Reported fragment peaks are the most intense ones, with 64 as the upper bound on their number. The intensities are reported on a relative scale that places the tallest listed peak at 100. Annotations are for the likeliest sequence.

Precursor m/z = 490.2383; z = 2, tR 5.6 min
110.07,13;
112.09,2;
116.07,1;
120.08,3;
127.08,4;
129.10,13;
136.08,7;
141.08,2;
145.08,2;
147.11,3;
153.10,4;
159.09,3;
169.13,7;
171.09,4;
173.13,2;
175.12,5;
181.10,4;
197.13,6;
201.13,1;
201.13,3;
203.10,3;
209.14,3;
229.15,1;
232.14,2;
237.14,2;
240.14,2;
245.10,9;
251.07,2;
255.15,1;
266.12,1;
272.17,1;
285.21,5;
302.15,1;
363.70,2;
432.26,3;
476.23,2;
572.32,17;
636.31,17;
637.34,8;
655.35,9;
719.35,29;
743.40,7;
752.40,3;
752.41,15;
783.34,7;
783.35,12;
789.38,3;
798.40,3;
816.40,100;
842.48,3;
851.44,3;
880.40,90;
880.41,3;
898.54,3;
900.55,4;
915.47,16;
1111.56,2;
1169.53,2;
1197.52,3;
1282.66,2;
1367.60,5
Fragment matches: 175.12 y1 +R, 232.14 y2 +G, 432.26 y4 +IS, 636.31 y6 +M[+15.9949]G, 783.35 y7 +M[+15.9949], 880.40 y8 +P, 197.13 b2 +VP, 302.15 y3-NH3, 572.32 y6-CH4SO, 719.35 y7-CH4SO, 816.40 y8-CH4SO, 169.13 a2, 112.09 imm R-NH3
Ranked matches:
1) VPM[+15.9949]M[+15.9949]GISGR, probability 0.99
Chemical formula: C39H70N12O13S2; Intensity explained: 59%; Residues whose order the peaks leave open: M4-G5, I6-S7

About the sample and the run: The peptides result from digestion with trypsin.